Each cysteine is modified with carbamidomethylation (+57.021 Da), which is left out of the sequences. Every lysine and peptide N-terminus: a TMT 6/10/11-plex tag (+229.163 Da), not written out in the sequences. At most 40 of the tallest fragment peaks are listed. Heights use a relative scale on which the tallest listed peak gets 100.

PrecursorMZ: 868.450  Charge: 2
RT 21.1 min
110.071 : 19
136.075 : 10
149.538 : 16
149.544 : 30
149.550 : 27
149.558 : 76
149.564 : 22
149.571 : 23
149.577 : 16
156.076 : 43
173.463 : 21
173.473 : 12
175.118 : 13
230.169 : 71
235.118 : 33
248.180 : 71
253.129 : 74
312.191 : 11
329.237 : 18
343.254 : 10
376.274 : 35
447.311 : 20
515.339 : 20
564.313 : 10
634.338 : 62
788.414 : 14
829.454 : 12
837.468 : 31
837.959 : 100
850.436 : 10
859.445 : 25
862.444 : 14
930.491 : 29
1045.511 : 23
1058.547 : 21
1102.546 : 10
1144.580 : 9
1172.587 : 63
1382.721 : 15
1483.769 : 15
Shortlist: {"FAGEPGAAQNPLTPH": "99%"}
Calculated monoisotopic mass: 1734.8892 Da
Bonds covered: 9 of 14
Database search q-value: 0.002
Source protein: Importin-95 (CTHT_0012280, G0S143)
Protein positions: 486-500
Protein's organism: Chaetomium thermophilum
Neutral mass: 1734.885 Da
Peptide ends: one end was not made by the enzyme
Peak assignments: 253.129 = y(2)+; 230.169 = tag ion; 1172.587 = b(10)+; 634.338 = b(4)+; 156.076 = y(1)+; 235.118 = y(2)-H2O+; 930.491 = b(8)+; 859.445 = b(7)+; 1058.547 = b(9)+; 110.071 = imm(H); 1382.721 = b(12)+; 1483.769 = b(13)+; 788.414 = b(6)+; 312.191 = PLT internal; 564.313 = y(5)+

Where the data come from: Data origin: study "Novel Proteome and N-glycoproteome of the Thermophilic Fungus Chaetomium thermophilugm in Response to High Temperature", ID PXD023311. Derived from Thermochaetoides thermophila. Enzymatic digestion was performed using trypsin. The measurements used Q Exactive Plus as the mass spectrometer and HCD for fragmentation.